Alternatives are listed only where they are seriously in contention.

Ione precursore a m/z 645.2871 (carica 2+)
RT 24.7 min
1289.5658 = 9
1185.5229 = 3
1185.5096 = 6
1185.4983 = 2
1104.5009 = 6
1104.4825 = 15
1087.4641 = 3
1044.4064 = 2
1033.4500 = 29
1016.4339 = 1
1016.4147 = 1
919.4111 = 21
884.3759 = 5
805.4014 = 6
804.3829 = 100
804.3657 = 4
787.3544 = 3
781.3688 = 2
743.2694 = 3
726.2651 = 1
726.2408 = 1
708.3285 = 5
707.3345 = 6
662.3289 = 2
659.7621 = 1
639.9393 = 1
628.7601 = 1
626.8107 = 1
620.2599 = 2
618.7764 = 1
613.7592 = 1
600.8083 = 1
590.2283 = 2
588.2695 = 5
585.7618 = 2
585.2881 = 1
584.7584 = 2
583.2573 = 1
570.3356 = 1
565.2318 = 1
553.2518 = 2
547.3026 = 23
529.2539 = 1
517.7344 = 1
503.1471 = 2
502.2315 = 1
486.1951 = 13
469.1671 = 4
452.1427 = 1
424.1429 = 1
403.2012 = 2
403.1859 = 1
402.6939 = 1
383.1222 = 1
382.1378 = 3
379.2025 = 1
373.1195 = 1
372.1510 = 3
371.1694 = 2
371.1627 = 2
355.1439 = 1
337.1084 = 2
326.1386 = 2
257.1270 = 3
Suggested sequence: NAANDPC(+57.02)PAGFR 0.99
PTMs: carbamidomethylation on C7 | Elemental formula: C53H80N18O18S | Monoisotopic mass: 1288.5619 Da | Precursor mass error: -1.7 ppm | Explained intensity: 74% | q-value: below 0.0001 | Neutral mass: 1288.560 Da
Annotation: 379.2025 (y3 +GFR), 547.3026 (y5 +PA), 707.3345 (y6 +C(+57.02)), 804.3829 (y7 +P), 402.6939 (y7++), 919.4111 (y8 +D), 1033.4500 (y9 +N), 1104.4825 (y10 +A), 588.2695 (y11++ +A), 257.1270 (b3 +NAA), 371.1694 (b4 +N), 486.1951 (b5 +D), 583.2573 (b6 +P), 743.2694 (b7 +C(+57.02)), 787.3544 (y7-NH3), 1016.4339 (y9-NH3), 1087.4641 (y10-NH3), 469.1671 (b5-NH3), 565.2318 (b6-H2O), 726.2408 (b7-NH3), 1289.5658 (precursor), 355.1439 (PC(+57.02)P internal), 372.1510 (AAND internal), 373.1195 (DPC(+57.02) internal)

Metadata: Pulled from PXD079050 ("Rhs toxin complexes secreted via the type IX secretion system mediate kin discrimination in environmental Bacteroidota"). organism=Chryseobacterium nematophagum. The sample: material: culture supernatant (secreted proteins); genotype: wild type; time: overnight culture; extract: TCA precipitation. Protein digestion was performed with trypsin. The experiment used timsTOF HT as its mass spectrometer.